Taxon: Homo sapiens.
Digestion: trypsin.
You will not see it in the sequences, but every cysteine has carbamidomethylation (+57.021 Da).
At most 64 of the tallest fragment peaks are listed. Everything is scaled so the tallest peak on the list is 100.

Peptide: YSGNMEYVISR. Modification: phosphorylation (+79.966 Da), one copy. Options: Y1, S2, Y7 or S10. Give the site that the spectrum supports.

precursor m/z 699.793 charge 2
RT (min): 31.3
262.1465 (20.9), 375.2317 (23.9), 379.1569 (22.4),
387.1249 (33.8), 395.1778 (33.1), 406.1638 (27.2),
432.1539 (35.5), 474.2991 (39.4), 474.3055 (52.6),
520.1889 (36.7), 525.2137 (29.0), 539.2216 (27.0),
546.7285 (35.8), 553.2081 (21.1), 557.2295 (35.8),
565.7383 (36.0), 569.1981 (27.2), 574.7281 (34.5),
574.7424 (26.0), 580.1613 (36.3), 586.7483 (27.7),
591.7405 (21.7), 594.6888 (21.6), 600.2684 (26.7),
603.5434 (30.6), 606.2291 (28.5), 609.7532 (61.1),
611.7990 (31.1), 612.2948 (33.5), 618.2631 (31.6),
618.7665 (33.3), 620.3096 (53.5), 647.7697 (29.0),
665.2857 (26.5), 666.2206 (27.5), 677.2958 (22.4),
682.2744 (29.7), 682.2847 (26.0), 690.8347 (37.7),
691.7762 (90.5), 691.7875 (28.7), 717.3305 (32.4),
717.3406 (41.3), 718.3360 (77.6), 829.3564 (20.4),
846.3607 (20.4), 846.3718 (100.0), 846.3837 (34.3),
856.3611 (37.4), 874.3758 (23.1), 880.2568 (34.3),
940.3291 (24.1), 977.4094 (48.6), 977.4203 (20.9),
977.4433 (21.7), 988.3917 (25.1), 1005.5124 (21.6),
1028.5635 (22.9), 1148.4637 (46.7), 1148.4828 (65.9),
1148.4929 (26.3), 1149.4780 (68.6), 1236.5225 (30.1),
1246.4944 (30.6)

Result: site Y7, YSGNMEY[Phospho]VISR. The assignment to Y7 agrees with y2 at 262.1465, y3 at 375.2317 and y4 at 474.3055, while the assignment to S10 does not. Looking at y5 at 717.3305, y6 at 846.3718 and y9 at 1148.4828, the match is with Y7, not with S2. The evidence from y5 at 717.3305, y6 at 846.3718 and y9 at 1148.4828 fits Y7 and not Y1.

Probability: 0.99
Fragment ions: y6 846.37, y9 isotope 1149.48, y9 1148.48, y10-NH3²⁺ 609.75, y4 474.31, y9-H2O²⁺ 565.74, int(GNME) 432.15, y10²⁺ isotope 618.77, y5 717.33, y10²⁺ 618.26, a5 525.21, y9²⁺ 574.74, y3 375.23, b5 553.21, y2 262.15, y7 977.42, y6-NH3 829.36